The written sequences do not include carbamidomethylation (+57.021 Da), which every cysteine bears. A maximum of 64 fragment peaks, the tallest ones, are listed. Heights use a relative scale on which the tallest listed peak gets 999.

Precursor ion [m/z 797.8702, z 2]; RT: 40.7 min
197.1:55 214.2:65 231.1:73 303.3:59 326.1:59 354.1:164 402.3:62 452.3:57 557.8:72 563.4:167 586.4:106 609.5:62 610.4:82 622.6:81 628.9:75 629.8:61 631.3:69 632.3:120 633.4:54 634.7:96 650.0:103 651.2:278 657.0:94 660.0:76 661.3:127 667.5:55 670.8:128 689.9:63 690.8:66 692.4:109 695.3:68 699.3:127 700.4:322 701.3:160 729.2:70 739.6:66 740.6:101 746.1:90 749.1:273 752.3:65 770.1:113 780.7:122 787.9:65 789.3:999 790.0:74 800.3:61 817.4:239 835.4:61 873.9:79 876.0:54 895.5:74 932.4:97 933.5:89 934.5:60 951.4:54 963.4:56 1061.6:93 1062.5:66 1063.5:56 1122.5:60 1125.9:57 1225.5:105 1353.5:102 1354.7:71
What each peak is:
y2 303.3
y3 402.3
y5 632.3
y7 817.4
y8 932.4
y9 1061.6
y11 1353.5
b7 835.4
b8 963.4
b3-NH3 354.1
a2 214.2
precursor-H2O++ 789.3
y5 isotope 633.4
y9 isotope 1062.5
y11 isotope 1354.7
Likeliest peptide: QIEYEDGQTEVQR (confident, 99%)
Modifications: none | Calculated monoisotopic mass: 1593.7271 Da | Precursor mass error: -0.8 ppm | Intensity explained: 33% | Bond coverage: 8 of 12 | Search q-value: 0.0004 | Source protein: Ribosomal biogenesis protein LAS1L (LAS1L, Q9Y4W2) | Protein positions: 343-355 | Species: Homo sapiens | Peptide ends: one end was not made by the enzyme | Order not shown by the fragments: Q1-I2, E3-Y4, T9-E10, Q12-R13

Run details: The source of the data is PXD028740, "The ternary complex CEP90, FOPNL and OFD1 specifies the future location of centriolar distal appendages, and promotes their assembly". The specimen is from Homo sapiens. The sample: strain: HEK293 Flp-In T-REx; material: centrosome-nucleus complexes; extract: streptavidin pull-down (BioID). The digestion used trypsin. For these measurements the instrument was Orbitrap Fusion and fragmentation was done by CID. The fragment scans are low resolution (about ±0.5 m/z).